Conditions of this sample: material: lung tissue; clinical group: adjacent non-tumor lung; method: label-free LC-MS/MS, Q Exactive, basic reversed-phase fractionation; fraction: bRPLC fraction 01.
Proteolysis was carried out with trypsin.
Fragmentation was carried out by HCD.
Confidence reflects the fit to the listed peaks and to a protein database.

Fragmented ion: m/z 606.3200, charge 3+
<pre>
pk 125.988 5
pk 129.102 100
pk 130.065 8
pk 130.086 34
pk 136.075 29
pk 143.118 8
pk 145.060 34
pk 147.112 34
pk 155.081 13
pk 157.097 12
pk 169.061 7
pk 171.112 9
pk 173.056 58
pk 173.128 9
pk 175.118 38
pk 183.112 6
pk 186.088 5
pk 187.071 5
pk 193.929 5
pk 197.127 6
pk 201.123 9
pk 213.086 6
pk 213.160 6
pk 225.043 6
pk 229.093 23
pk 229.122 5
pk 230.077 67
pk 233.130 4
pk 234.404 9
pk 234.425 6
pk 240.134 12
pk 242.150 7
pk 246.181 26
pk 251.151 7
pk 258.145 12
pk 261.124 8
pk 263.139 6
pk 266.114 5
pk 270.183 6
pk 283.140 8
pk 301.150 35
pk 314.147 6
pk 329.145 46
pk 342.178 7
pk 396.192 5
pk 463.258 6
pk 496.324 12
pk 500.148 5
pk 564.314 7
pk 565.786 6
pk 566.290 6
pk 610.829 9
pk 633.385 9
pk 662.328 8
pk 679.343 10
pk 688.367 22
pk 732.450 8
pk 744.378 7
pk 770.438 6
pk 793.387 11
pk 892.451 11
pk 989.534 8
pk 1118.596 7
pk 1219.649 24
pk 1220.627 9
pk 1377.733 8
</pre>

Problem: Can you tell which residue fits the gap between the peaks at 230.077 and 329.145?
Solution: Subtraction gives 99.068, which matches the residue mass of valine (V) (99.068).

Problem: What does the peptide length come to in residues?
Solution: 16 residues long.

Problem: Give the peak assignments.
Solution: 147.112 (y(1) +K) | 246.181 (y(2) +V) | 496.324 (y(4) +HI) | 633.385 (y(5) +H) | 732.450 (y(6) +V) | 1118.596 (y(9) +EEQ) | 1219.649 (y(10) +T) | 688.367 (y(12)++ +GV) | 173.056 (b(1) +(+43.01)-E) | 230.077 (b(2) +G) | 329.145 (b(3) +V) | 129.102 (y(1)-H2O) | 130.086 (y(1)-NH3) | 145.060 (a(1)) | 301.150 (a(3)) | 143.118 (internal IG-CO) | 157.097 (internal GV) | 171.112 (internal IG) | 173.128 (internal VT-CO) | 183.112 (internal VT-H2O) | 201.123 (internal VT) | 213.160 (internal VI) | 240.134 (internal GVT-H2O) | 251.151 (internal HI) | 258.145 (internal GVT) | 270.183 (internal GVI)

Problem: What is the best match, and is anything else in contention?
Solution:
1) (+43.01)-EGVIGVTEEQVHHIVK - 0.90

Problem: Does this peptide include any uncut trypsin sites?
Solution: Missed cleavages: none.

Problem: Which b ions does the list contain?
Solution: b1, b2 and b3.

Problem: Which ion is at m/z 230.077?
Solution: The signal at m/z 230.077 is annotated b(2): the first 2 residues (EG), charge 1+.

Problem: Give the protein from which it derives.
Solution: SUN domain-containing protein 2 (SUN2, Q9UH99), residues 518 to 533.